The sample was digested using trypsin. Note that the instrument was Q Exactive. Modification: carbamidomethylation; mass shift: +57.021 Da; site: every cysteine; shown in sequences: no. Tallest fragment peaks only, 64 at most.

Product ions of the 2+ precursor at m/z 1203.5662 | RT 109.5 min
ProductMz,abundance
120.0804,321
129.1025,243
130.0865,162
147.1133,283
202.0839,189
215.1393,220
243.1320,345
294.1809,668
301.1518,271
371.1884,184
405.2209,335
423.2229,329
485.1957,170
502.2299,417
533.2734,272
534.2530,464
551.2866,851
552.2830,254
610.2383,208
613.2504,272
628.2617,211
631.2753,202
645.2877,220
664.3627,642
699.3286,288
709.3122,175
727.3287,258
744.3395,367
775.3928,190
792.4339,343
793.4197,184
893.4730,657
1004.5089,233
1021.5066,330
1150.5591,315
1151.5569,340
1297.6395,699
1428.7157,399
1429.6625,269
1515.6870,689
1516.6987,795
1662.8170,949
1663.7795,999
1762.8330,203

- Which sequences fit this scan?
  #1 LEGGSSNVFSMFEQTQIQEFK, probability 0.99

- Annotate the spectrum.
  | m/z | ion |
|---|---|
| 120.0804 | imm F |
| 129.1025 | y1-18 |
| 130.0865 | y1-17 |
| 147.1133 | y1 |
| 202.0839 | internal SN |
| 215.1393 | a2 |
| 243.1320 | b2 |
| 294.1809 | y2 |
| 301.1518 | internal SNV |
| 405.2209 | y3-18 |
| 423.2229 | y3 |
| 533.2734 | y4-18 |
| 534.2530 | y4-17 |
| 551.2866 | y4 |
| 628.2617 | b7-17 |
| 645.2877 | b7 |
| 664.3627 | y5 |
| 727.3287 | b8-17 |
| 744.3395 | b8 |
| 775.3928 | y6-17 |
| 792.4339 | y6 |
| 893.4730 | y7 |
| 1004.5089 | y8-17 |
| 1150.5591 | y9 |
| 1151.5569 | y9 isotope |
| 1297.6395 | y10 |
| 1515.6870 | y12 |
| 1516.6987 | y12 isotope |

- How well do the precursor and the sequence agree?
  Referenced to the computed m/z of 1203.5677, the error is -1.3 ppm.

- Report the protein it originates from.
  Myosin regulatory light chain 2, ventricular/cardiac muscle isoform (Myl2, P08733), residues 10 to 30 (other genes whose proteins hold it: 1).